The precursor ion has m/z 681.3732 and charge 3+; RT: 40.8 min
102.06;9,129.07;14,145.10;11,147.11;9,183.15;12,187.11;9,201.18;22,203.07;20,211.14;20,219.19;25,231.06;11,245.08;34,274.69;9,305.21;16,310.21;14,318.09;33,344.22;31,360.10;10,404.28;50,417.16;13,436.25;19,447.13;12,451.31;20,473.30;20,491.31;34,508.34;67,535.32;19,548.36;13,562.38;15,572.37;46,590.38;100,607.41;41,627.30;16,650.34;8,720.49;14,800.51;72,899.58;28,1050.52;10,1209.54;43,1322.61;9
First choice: (+304.21)-MVN(+0.98)SNDDAGLLVGK(+304.21) (95%)
Mods: an iTRAQ 8-plex tag on the N-terminus, deamidation on N3 and an iTRAQ 8-plex tag on K14
Chemical formula: C73[13C]14H148N22[15N]2O29S
Theoretical neutral mass: 2041.0975 Da
Precursor mass error: +0.1 ppm
Order taken from the database: S4-G9
What each peak is: 436.25 = b1; 451.31 = y1; 491.31 = y2-NH3; 508.34 = y2; 535.32 = b2; 590.38 = y3-NH3; 607.41 = y3; 650.34 = b3; 720.49 = y4; 1209.54 = b9; 1322.61 = b10

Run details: Species of origin: Penaeus vannamei. Sample details: material: hepatopancreas; treatment: white spot syndrome virus infection; time: 12 h post infection. The protease here was trypsin. Mass spectrometer used: Q Exactive HF.